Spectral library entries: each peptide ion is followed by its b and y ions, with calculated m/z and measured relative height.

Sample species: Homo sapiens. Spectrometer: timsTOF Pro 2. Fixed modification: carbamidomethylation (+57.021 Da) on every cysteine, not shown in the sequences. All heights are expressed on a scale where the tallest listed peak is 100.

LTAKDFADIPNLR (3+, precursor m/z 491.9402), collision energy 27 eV
286.176 59 b3+
414.271 76 b4+
499.299 63 y4+
529.298 82 b5+
594.822 100 y10++
612.383 31 y5+
747.404 66 b7+
862.430 57 b8+
945.515 64 y8+
1060.542 33 y9+

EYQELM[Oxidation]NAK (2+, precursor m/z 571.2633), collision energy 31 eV
332.193 85 y3+
479.228 100 y4+
550.214 74 b4+
592.312 91 y5+
721.355 46 y6+
810.334 54 b6+
849.413 77 y7+
1012.477 45 y8+

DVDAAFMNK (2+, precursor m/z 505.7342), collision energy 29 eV
330.130 49 b3+
392.196 66 y3+
539.265 46 y4+
610.302 74 y5+
681.339 53 y6+
796.366 100 y7+
895.434 36 y8+

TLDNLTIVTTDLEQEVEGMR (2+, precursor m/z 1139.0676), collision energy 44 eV
492.223 100 y4+
557.293 73 b5+
591.292 51 y5+
771.425 33 b7+
870.493 55 b8+
977.436 52 y8+
1090.520 12 y9+
1205.547 23 y10+
1306.594 67 y11+
1506.710 26 y13+

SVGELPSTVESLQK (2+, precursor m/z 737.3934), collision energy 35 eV
244.129 13 b3+
373.172 17 b4+
388.255 4 y3+
475.287 8 y4+
486.256 23 b5+
583.309 4 b6+
604.330 14 y5+
670.341 6 b7+
703.398 16 y6+
771.388 12 b8+
804.446 12 y7+
891.478 6 y8+
988.531 100 y9+
999.499 8 b10+
1086.531 6 b11+
1101.615 18 y10+
1199.615 6 b12+
1230.658 8 y11+
1287.679 12 y12+

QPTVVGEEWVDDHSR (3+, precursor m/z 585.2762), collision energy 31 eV
327.166 22 b3+
399.210 25 y3+
457.709 38 y7++
514.237 27 y4+
522.231 31 y8++
525.303 33 b5+
586.752 37 y9++
615.263 16 y10++
629.264 90 y5+
664.797 82 y11++
714.331 10 y12++
728.332 100 y6+
764.855 15 y13++
840.410 11 b8+
914.411 50 y7+
1026.489 4 b9+
1043.454 9 y8+
1229.518 10 y10+
1328.587 17 y11+

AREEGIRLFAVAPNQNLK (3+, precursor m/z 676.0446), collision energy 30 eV
357.188 30 b3+
374.240 41 y3+
486.231 34 b4+
543.252 46 b5+
572.317 41 b10++
621.851 58 b11++
657.370 100 b12++
713.394 9 y6+
762.918 75 b14++
770.952 54 y14++
784.431 34 y7+
826.947 66 b15++
883.500 25 y8+
883.968 51 b16++
899.994 39 y16++
940.510 47 b17++

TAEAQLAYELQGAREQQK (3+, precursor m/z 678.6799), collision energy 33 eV
302.135 71 b3+
344.690 40 y5++
373.172 37 b4+
501.230 36 b5+
529.291 44 y9++
532.273 22 y4+
593.812 31 y10++
614.314 22 b6+
675.344 78 y11++
685.352 35 b7+
688.374 34 y5+
710.863 95 y12++
759.411 39 y6+
767.405 100 y13++
816.405 26 b15++
816.432 60 y7+
831.434 44 y14++
866.952 76 y15++
931.474 79 y16++
944.463 27 b17++
944.491 46 y8+
966.992 33 y17++
1057.575 42 y9+
1186.617 13 y10+
1275.622 34 b12+
1349.681 33 y11+
1420.718 22 y12+

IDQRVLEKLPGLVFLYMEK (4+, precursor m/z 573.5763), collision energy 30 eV
407.196 38 y3+
465.244 55 y7++
491.788 100 b8++
548.330 45 b9++
570.259 73 y4+
612.346 45 b5+
625.367 73 b11++
681.909 56 b12++
683.343 52 y5+
725.430 48 b6+
731.443 59 b13++
830.412 40 y6+
854.473 29 b7+
929.480 48 y7+
982.568 30 b8+
1095.652 21 b9+
1196.638 9 y10+

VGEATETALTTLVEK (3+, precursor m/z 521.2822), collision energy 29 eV
357.177 29 b4+
375.224 39 y3+
458.225 19 b5+
488.308 24 y4+
587.267 20 b6+
589.356 66 y5+
688.315 24 b7+
690.403 100 y6+
759.352 21 b8+
803.487 52 y7+
874.524 19 y8+
975.572 27 y9+

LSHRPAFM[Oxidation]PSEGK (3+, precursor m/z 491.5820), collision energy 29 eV
331.690 54 b6++
333.177 45 y3+
405.224 26 b7++
420.209 29 y4+
478.742 49 b8++
490.231 27 y9++
494.283 63 b4+
517.262 100 y5+
527.269 38 b9++
568.282 30 y10++
635.306 36 b11++
636.811 33 y11++
662.373 29 b6+
663.817 27 b12++
664.297 27 y6+
680.327 33 y12++
809.442 12 b7+
811.365 10 y7+
882.403 25 y8+
956.477 27 b8+
979.455 34 y9+

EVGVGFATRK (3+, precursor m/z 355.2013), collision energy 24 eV
311.687 58 y5++
340.198 52 y6++
389.732 35 y7++
404.262 57 y3+
418.243 61 y8++
459.246 8 b9++
475.299 58 y4+
622.367 50 y5+
679.389 100 y6+
778.457 25 y7+
835.478 18 y8+

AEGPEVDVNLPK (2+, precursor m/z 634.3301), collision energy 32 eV
244.166 11 y2+
355.161 29 b4+
357.250 10 y3+
471.293 12 y4+
484.204 25 b5+
570.361 38 y5+
583.272 16 b6+
685.388 100 y6+
698.299 20 b7+
784.456 94 y7+
797.368 20 b8+
911.411 24 b9+
913.499 66 y8+
1010.552 21 y9+
1024.495 10 b10+
1067.573 38 y10+

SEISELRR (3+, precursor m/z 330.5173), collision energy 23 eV
217.082 25 b2+
287.177 50 y4++
330.166 33 b3+
330.693 52 y5++
387.235 77 y6++
444.304 23 y3+
451.756 100 y7++
573.347 23 y4+
660.379 22 y5+